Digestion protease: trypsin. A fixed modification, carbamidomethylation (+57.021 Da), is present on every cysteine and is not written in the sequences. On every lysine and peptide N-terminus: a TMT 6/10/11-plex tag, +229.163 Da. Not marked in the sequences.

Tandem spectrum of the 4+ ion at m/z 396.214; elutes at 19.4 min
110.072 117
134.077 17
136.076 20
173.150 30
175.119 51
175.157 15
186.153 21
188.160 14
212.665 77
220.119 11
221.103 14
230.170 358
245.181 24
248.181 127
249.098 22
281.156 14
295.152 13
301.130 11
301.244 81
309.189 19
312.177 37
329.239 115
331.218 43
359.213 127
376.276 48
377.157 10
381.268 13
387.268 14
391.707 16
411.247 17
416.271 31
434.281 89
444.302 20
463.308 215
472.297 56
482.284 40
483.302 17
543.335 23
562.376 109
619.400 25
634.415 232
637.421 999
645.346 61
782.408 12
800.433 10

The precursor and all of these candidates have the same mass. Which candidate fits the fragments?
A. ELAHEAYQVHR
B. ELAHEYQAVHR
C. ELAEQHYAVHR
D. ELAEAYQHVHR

It is C, ELAEQHYAVHR. Counting the matched b and y ions gives 6 for A, 7 for B, 11 for C and 6 for D.

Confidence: confident
Matched peaks:
immonium H 110.07
immonium Y 136.08
y(1) 175.12
whole tag 230.17
y(2)-NH3 295.15
y(2) 312.18
a(1) 331.22
b(1) 359.21
y(6) 2+ 391.71
y(3) 411.25
a(2) 444.30
b(2) 472.30
y(4) 482.28
b(3) 543.34
y(5) 645.35
y(6) 782.41
b(5) 800.43